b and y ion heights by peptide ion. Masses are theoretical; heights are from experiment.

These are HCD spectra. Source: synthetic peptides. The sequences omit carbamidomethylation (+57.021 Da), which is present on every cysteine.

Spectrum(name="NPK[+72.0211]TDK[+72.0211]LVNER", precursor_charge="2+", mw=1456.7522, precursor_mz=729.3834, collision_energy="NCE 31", peakList=[(175.119, 100, "y1"), (672.362, 61, "y10++"), (1046.548, 42, "y8"), (418.204, 37, "y3"), (517.273, 30, "y4"), (630.357, 30, "y5"), (945.500, 26, "y7"), (412.219, 20, "b3"), (830.473, 18, "y6"), (623.836, 10, "y9++"), (1246.664, 9, "y9"), (304.162, 7, "y2"), (212.103, 5, "b2"), (513.267, 4, "b4"), (1343.717, 3, "y10"), (828.410, 2, "b6")])

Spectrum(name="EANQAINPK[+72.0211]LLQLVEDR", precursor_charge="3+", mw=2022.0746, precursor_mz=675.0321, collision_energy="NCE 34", peakList=[(872.484, 100, "y7"), (985.568, 94, "y8"), (759.400, 72, "y6"), (631.341, 65, "y5"), (518.257, 49, "y4"), (175.119, 46, "y1"), (641.872, 39, "y10++"), (514.226, 32, "b5"), (290.146, 30, "y2"), (419.188, 24, "y3"), (1282.737, 21, "y10"), (627.310, 21, "b6"), (741.353, 17, "b7"), (1038.521, 11, "b9"), (1185.684, 9, "y9"), (443.188, 8, "b4"), (315.130, 7, "b3"), (1396.779, 7, "y11"), (201.087, 6, "b2"), (259.632, 5, "y4++"), (1151.605, 5, "b10"), (316.174, 3, "y5++")])

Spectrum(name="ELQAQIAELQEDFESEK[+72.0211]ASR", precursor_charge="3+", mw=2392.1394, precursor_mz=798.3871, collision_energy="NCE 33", peakList=[(749.379, 100, "y6"), (878.421, 93, "y7"), (1269.559, 71, "y10"), (1140.517, 68, "y9"), (1025.490, 52, "y8"), (175.119, 49, "y1"), (333.188, 35, "y3"), (262.151, 34, "y2"), (371.193, 34, "b3"), (683.372, 30, "b6"), (533.304, 30, "y4"), (883.452, 27, "b8"), (1397.618, 26, "y11"), (570.288, 25, "b5"), (662.347, 22, "y5"), (442.230, 21, "b4"), (243.134, 20, "b2"), (754.409, 15, "b7"), (996.536, 13, "b9")])

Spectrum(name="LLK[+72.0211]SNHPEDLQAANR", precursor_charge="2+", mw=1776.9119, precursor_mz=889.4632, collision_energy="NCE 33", peakList=[(1013.501, 100, "y9"), (672.379, 22, "y6"), (765.425, 18, "b6"), (1351.635, 16, "y12"), (776.379, 15, "y13++"), (1150.560, 14, "y10"), (427.292, 11, "b3"), (175.119, 9, "y1"), (1264.603, 8, "y11"), (676.321, 8, "y12++"), (575.784, 7, "y10++"), (787.406, 6, "y7"), (1106.548, 6, "b9"), (431.236, 6, "y4"), (916.448, 5, "y8"), (227.175, 5, "b2"), (559.295, 5, "y5"), (832.921, 5, "y14++"), (360.199, 4, "y3"), (1551.751, 4, "y13"), (289.162, 3, "y2"), (632.805, 3, "y11++")])

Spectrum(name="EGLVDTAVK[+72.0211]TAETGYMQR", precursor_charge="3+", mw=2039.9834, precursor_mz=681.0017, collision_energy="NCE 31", peakList=[(654.303, 100, "y5"), (755.350, 95, "y6"), (300.155, 72, "b3"), (175.119, 69, "y1"), (884.393, 60, "y7"), (1056.478, 49, "y9"), (955.430, 36, "y8"), (493.264, 33, "b9++"), (597.281, 33, "y4"), (399.224, 32, "b4"), (628.801, 28, "y10++"), (187.071, 28, "b2"), (985.520, 23, "b9"), (434.218, 23, "y3"), (579.306, 22, "b11++"), (785.404, 21, "b8"), (686.336, 19, "b7"), (1256.594, 19, "y10"), (303.178, 14, "y2"), (678.335, 9, "y11++"), (927.967, 8, "y16++"), (1086.568, 7, "b10"), (643.827, 6, "b12++"), (378.179, 6, "y6++"), (694.351, 4, "b13++"), (871.425, 2, "y15++"), (327.655, 2, "y5++")])

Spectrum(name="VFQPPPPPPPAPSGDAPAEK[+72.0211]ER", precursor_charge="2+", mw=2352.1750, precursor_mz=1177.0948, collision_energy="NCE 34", peakList=[(844.418, 100, "y16++"), (892.944, 97, "y17++"), (795.892, 86, "y15++"), (747.365, 65, "y14++"), (1590.776, 33, "y15"), (941.471, 31, "y18++"), (872.447, 25, "y7"), (1493.723, 19, "y14"), (175.119, 16, "y1"), (1687.829, 15, "y16"), (1228.580, 14, "y11"), (989.997, 14, "y19++"), (1784.881, 10, "y17"), (504.278, 10, "y3"), (801.410, 8, "y6"), (1396.670, 8, "y13")])

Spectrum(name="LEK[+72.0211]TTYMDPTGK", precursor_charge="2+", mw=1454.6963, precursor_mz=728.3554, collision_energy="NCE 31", peakList=[(402.235, 100, "y4"), (1013.461, 43, "y9"), (443.250, 32, "b3"), (912.413, 32, "y8"), (811.365, 29, "y7"), (243.134, 21, "b2"), (648.302, 18, "y6"), (204.134, 17, "y2"), (517.262, 17, "y5"), (305.182, 11, "y3"), (607.292, 11, "y10++"), (1213.577, 10, "y10"), (147.113, 8, "y1"), (544.298, 4, "b4"), (470.228, 2, "b7++"), (1342.620, 2, "y11"), (808.409, 1, "b6"), (655.303, 1, "b11++"), (671.813, 1, "y11++"), (404.708, 1, "b6++"), (406.186, 1, "y7++"), (527.742, 1, "b8++")])

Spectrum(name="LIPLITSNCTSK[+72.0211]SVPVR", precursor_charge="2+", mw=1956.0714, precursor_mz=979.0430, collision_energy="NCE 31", peakList=[(175.119, 100, "y1"), (371.240, 75, "y3"), (324.228, 41, "b3"), (227.175, 23, "b2"), (557.341, 20, "y5"), (945.536, 17, "y8"), (844.489, 15, "y7"), (842.453, 10, "b15++"), (550.396, 9, "b5"), (470.309, 9, "y4"), (1520.774, 8, "y13"), (437.312, 8, "b4"), (274.187, 7, "y2"), (757.457, 4, "y6"), (1012.550, 4, "b9"), (1105.567, 3, "y9"), (891.987, 2, "b16++"), (922.501, 2, "y16++"), (1306.642, 2, "y11"), (1219.610, 2, "y10"), (651.444, 2, "b6")])

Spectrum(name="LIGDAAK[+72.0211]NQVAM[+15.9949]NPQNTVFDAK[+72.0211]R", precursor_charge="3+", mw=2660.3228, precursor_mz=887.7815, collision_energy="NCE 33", peakList=[(708.367, 100, "y5"), (1022.527, 57, "y8"), (807.436, 40, "y6"), (446.272, 35, "y3"), (908.484, 34, "y7"), (561.299, 25, "y4"), (983.516, 19, "b9"), (175.119, 17, "y1"), (227.175, 15, "b2"), (741.414, 11, "b7"), (855.457, 7, "b8"), (492.261, 7, "b9++"), (375.235, 7, "y2"), (541.298, 6, "b6"), (399.224, 6, "b4"), (470.261, 5, "b5"), (284.197, 2, "b3"), (1189.574, 1, "y20++"), (371.211, 1, "b7++")])

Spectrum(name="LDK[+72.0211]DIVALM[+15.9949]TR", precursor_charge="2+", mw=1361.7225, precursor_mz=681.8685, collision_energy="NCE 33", peakList=[(706.392, 100, "y6"), (607.323, 81, "y5"), (934.503, 59, "y8"), (544.261, 58, "b4"), (429.234, 50, "b3"), (175.119, 45, "y1"), (819.476, 44, "y7"), (229.118, 32, "b2"), (1134.619, 23, "y9"), (536.286, 23, "y4"), (423.202, 18, "y3"), (1249.646, 12, "y10"), (657.345, 11, "b5"), (276.167, 10, "y2")])

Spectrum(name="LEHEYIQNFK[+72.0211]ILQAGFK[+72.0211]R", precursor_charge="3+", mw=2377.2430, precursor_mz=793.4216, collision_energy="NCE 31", peakList=[(891.505, 100, "y7"), (650.362, 43, "y5"), (175.119, 42, "y1"), (579.325, 36, "y4"), (1174.553, 35, "b9"), (1004.589, 34, "y8"), (522.303, 25, "y3"), (243.134, 23, "b2"), (672.299, 18, "b5"), (785.383, 17, "b6"), (687.838, 15, "b10++"), (380.193, 15, "b3"), (1068.565, 14, "y16++"), (913.441, 14, "b7"), (1027.484, 13, "b8"), (509.235, 12, "b4"), (1374.669, 8, "b10"), (900.470, 6, "b14++"), (290.166, 4, "y4++"), (1204.705, 4, "y9"), (389.714, 3, "y6++"), (1465.816, 2, "y11"), (587.780, 2, "b9++"), (602.856, 2, "y9++"), (1487.753, 2, "b11"), (935.515, 2, "y14++")])

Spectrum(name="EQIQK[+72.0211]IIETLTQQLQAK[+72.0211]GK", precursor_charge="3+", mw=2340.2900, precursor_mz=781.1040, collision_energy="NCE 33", peakList=[(1073.595, 100, "y9"), (475.287, 96, "y4"), (812.451, 94, "b6"), (716.430, 89, "y6"), (204.134, 84, "y2"), (603.346, 69, "y5"), (404.250, 68, "y3"), (699.367, 61, "b5"), (844.489, 60, "y7"), (972.547, 46, "y8"), (258.108, 41, "b2"), (925.535, 34, "b7"), (813.441, 31, "b13++"), (1287.727, 18, "y11"), (463.271, 16, "b7++"), (147.113, 16, "y1"), (1186.679, 15, "y10"), (1054.578, 15, "b8"), (371.193, 14, "b3"), (1416.769, 13, "y12"), (406.729, 12, "b6++"), (499.251, 12, "b4"), (1155.626, 10, "b9"), (527.793, 10, "b8++"), (578.316, 8, "b9++"), (350.187, 6, "b5++"), (685.382, 6, "b11++"), (1529.853, 4, "y13"), (537.301, 4, "y9++"), (358.719, 3, "y6++"), (422.748, 3, "y7++")])

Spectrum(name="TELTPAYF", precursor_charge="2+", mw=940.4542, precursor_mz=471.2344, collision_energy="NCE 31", peakList=[(166.086, 100, "y1"), (776.383, 49, "b7"), (231.098, 40, "b2"), (329.150, 33, "y2"), (445.229, 22, "b4"), (344.182, 22, "b3"), (613.319, 14, "b6"), (497.239, 13, "y4"), (542.282, 4, "b5")])